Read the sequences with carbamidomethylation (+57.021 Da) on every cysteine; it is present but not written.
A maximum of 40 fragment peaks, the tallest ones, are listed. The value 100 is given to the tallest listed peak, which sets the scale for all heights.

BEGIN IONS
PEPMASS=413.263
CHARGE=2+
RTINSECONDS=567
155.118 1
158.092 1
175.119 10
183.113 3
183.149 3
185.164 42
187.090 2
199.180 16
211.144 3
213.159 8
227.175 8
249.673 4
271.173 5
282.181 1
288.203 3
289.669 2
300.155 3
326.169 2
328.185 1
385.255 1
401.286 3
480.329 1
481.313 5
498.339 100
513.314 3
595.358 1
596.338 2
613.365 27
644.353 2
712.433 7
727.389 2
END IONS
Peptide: LVDPILR
Conf.: 50%
Other possibilities: LVDPLIR (50%)
Mass alone cannot separate the I and L versions.
Marked peaks, taking the likeliest candidate:
ion	m/z
y1-NH3	158.09
y1	175.12
PI-CO internal	183.15
a2	185.16
IL-CO internal	199.18
PI internal	211.14
b2	213.16
IL internal	227.18
y4 2+	249.67
y2-NH3	271.17
y2	288.20
DPI internal	326.17
b3	328.19
y3	401.29
y4-H2O	480.33
y4-NH3	481.31
y4	498.34
y5-H2O	595.36
y5-NH3	596.34
y5	613.37
y6	712.43

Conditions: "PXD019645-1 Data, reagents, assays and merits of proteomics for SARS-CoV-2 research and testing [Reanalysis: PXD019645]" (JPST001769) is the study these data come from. Peptides were produced with trypsin as the protease. MS/MS acquired on Orbitrap Fusion Lumos.